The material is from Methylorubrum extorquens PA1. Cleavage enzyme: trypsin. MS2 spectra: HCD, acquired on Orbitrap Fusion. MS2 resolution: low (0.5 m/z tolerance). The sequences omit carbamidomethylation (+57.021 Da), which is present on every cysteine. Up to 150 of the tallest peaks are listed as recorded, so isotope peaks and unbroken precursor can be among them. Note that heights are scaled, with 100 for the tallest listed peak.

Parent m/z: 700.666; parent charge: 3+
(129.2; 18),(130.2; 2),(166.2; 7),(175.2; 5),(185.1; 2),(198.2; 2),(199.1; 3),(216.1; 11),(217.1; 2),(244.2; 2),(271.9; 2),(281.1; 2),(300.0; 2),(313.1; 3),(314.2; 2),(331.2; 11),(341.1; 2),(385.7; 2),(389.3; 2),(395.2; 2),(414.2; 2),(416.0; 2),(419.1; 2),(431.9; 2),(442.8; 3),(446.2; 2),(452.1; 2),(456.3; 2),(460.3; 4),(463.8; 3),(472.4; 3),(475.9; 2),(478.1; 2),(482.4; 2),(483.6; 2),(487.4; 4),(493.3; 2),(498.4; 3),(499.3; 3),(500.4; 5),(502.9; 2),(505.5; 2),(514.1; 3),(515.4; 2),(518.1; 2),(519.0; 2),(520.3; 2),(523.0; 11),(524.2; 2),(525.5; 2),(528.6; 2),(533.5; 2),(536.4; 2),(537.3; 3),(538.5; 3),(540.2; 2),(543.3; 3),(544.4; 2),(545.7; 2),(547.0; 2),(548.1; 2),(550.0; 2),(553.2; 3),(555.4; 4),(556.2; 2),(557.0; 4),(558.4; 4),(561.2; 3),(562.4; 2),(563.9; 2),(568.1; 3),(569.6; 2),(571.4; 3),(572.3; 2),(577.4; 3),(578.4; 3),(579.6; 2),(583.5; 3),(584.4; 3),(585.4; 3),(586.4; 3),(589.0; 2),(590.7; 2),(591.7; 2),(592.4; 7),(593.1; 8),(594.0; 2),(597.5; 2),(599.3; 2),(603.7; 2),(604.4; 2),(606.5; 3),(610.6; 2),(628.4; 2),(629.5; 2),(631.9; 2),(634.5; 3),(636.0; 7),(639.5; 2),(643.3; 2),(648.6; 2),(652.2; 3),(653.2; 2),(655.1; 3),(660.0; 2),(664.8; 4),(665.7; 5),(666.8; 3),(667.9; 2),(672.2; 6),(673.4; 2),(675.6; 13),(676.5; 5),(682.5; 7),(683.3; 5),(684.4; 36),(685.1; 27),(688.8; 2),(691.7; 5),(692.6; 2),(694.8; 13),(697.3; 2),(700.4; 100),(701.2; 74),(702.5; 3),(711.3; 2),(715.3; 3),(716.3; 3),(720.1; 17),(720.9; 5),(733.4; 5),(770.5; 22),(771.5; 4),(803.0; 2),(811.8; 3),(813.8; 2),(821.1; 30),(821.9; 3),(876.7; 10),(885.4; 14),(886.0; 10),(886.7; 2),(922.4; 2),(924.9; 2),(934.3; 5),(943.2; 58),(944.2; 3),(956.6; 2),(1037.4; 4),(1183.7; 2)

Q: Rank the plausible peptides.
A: SKDETTAPPEAPVSEDDRR - confident

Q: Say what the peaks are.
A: 175.2 y1 +R, 523.0 y9(2+), 636.0 y11(2+) +PE, 684.4 y12(2+) +P, 720.1 y13(2+) +A, 821.1 y15(2+) +TT, 943.2 y17(2+) +DE, 216.1 b2 +SK, 460.3 b4 +DE, 733.4 b7 +TTA, 675.6 y12-18(2+), 331.2 y2 or b3, 770.5 y14(2+) or b15(2+), 885.4 y16(2+) or b17(2+), 694.8 precursor-18(3+)

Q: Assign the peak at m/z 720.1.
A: The ion observed at m/z 720.1 is y13(2+). It represents the last 13 residues (APPEAPVSEDDRR), charge 2+.

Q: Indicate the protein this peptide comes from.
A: Nuclease (KEC54_09025, A0AAX3WJB1), residues 11 to 29; number of other genes with the same peptide: 1.